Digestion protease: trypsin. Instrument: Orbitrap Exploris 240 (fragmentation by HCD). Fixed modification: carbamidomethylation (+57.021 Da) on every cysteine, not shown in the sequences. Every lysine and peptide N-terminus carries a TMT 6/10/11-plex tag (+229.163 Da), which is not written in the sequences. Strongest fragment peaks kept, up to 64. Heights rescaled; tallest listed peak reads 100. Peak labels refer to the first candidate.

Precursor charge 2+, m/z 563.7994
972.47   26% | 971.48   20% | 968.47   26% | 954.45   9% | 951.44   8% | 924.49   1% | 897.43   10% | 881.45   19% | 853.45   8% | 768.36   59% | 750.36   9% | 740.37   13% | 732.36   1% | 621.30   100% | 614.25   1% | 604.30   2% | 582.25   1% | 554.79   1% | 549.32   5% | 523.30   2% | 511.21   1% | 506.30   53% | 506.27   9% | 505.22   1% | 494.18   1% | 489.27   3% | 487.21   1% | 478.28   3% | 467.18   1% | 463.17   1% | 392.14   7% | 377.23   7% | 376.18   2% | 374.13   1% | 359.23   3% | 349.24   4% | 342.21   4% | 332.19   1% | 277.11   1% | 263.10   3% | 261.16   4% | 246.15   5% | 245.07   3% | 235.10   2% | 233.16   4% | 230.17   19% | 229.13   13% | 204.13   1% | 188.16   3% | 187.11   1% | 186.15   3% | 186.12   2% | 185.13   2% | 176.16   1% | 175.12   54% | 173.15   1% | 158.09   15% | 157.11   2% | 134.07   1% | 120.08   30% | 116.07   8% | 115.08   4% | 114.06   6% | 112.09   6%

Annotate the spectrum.
y1 175.12
y2 246.15
y3 359.23
y4 506.30
y6 750.36
b1 377.23
b2 506.27
b3 621.30
b4 768.36
b5 881.45
y1-H2O 157.11
y1-NH3 158.09
y2-NH3 229.13
y3-NH3 342.21
y4-NH3 489.27
y5-NH3 604.30
y6-H2O 732.36
a1 349.24
a2 478.28
a4 740.37
a5 853.45
prec-H2O^2 554.79
internal-LA 185.13
internal-FL-CO 233.16
internal-DF-CO 235.10
internal-ED 245.07
internal-FL 261.16
internal-DF 263.10
internal-FLA 332.19
internal-EDF-H2O 374.13
internal-DFL 376.18
internal-EDF 392.14
internal-EDFL 505.22
imm(R-NH3) 112.09
imm(F) 120.08
whole tag 230.17

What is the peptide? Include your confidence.
FEDFLAR (99%)

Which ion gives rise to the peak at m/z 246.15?
The ion y2 accounts for m/z 246.15: the last 2 residues (AR), charge 1+.

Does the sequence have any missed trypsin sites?
No, none.

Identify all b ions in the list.
b1, b2, b3, b4 and b5.

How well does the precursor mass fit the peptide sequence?
Referenced to the computed m/z of 563.8084, the error is -15.9 ppm.